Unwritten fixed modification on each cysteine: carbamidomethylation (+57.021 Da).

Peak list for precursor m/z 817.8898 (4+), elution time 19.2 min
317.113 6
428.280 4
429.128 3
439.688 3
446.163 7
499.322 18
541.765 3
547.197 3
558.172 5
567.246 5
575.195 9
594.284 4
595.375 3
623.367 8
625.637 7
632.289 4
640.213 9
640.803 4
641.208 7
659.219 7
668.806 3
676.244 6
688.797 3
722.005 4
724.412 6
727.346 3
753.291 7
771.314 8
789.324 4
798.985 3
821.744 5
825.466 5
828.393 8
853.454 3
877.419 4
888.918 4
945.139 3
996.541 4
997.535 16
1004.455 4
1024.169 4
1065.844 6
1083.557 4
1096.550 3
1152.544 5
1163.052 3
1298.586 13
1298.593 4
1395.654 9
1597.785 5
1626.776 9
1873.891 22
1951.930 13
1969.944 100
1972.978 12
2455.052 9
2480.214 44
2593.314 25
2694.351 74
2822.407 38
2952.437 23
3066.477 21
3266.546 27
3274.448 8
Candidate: SDNEETLGRPAQPPN(deam)AGESPHSPGVEDAPIAK
Confidence: 75%
Annotation: b3 (317.113) | y4 (428.280) | b4-NH3 (429.128) | y5 (499.322) | a5 (547.197) | b5-NH3 (558.172) | b5 (575.195) | b12-H2O 2+ (640.803) | b6-NH3 (659.219) | b6 (676.244) | b7-H2O (771.314) | b7 (789.324) | y18 2+ (888.918) | y10 (996.541) | y11 (1083.557) | b11-H2O (1152.544) | b12 (1298.593) | b13 (1395.654) | y19 (1873.891) | y25 (2480.214) | y26 (2593.314) | y27 (2694.351) | y29 (2952.437) | y30 (3066.477)

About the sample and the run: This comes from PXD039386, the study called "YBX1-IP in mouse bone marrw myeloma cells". The sample was obtained from Mus musculus. Proteins interacting with YBX1 were immunoprecipitated from total lysate of mouse bone marrow myeloma cells using a YBX1 antibody and identified by mass spectrometry. Protein cleavage by trypsin. The measurements used Q Exactive HF as the mass spectrometer and CID for fragmentation.